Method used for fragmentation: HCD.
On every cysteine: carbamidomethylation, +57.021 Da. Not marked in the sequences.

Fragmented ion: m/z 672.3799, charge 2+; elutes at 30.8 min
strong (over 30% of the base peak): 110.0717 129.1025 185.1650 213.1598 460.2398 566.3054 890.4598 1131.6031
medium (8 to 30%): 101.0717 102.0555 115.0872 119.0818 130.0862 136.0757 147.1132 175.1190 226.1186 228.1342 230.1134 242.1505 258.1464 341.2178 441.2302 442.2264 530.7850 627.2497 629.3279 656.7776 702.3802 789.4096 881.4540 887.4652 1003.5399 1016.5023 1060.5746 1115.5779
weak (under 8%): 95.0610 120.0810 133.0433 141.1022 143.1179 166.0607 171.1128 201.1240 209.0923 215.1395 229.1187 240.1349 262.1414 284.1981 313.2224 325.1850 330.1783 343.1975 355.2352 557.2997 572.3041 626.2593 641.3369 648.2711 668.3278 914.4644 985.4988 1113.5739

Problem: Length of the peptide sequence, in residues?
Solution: It contains 13 residues.

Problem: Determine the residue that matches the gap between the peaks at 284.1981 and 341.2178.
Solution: The residue matching the gap of 57.0197 is glycine (G), residue mass 57.0215.

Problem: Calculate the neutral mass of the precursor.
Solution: 1342.745 Da, calculated as (m/z − 1.00728) × 2.

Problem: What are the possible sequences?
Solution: LVAGLTSNKPTDK
Confidence: almost certain, 99%

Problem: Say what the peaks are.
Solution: 185.17 (a2) | 129.10 (y1-H2O) | 213.16 (b2) | 1131.60 (y11) | 460.24 (y4) | 566.31 (y11++) | 890.46 (y8) | 147.11 (y1) | 1060.57 (y10) | 789.41 (y7) | 130.09 (y1-NH3) | 242.15 (int. AGL) | 702.38 (y6) | 228.13 (int. VAG) | 530.79 (y10++) | 1003.54 (y9) | 442.23 (y4-H2O) | 341.22 (b4) | 284.20 (b3) | 143.12 (int. VA-CO) | 262.14 (y2) | 313.22 (a4) | 557.30 (y11-H2O++) | 215.14 (int. LT) | 1113.57 (y11-H2O) | 171.11 (int. VA) | 343.20 (int. AGLT) | 330.18 (int. SNK)

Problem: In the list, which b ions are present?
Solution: b2, b3 and b4.

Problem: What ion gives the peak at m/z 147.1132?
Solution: The peak at m/z 147.1132 is assigned to y1, which represents the last residue (K), charge 1+.